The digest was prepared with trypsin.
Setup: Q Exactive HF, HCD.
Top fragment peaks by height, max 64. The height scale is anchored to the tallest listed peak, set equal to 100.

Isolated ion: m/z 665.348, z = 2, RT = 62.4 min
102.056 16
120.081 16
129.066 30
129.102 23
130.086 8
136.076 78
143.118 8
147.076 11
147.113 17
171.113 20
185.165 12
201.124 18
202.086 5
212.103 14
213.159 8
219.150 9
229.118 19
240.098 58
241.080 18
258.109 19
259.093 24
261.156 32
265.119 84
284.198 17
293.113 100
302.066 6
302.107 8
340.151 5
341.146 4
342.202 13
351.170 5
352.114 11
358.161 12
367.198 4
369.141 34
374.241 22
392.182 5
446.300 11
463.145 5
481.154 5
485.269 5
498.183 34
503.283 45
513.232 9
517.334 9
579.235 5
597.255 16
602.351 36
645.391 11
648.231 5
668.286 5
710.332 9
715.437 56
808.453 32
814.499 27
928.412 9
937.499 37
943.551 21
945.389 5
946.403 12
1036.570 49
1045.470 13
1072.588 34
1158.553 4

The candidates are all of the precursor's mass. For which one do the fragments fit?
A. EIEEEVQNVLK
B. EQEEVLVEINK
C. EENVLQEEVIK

B, sequence EQEEVLVEINK.

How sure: 99%
Fragment assignments: 102.056 [a1], 129.102 [y1-H2O], 130.086 [y1-NH3], 147.113 [y1], 240.098 [b2-H2O], 241.080 [b2-NH3], 258.109 [b2], 261.156 [y2], 340.151 [internal EEV-H2O], 342.202 [internal EVL], 358.161 [internal EEV], 369.141 [b3-H2O], 374.241 [y3], 485.269 [y4-H2O], 498.183 [b4-H2O], 503.283 [y4], 597.255 [b5-H2O], 602.351 [y5], 710.332 [b6-H2O], 715.437 [y6], 814.499 [y7], 943.551 [y8], 1072.588 [y9]
Another precursor seems to contribute: VALVNYGEDYGK (2+), giving 171.113 [b2], 284.198 [b3], 367.198 [y3], 668.286 [y6], 945.389 [y8]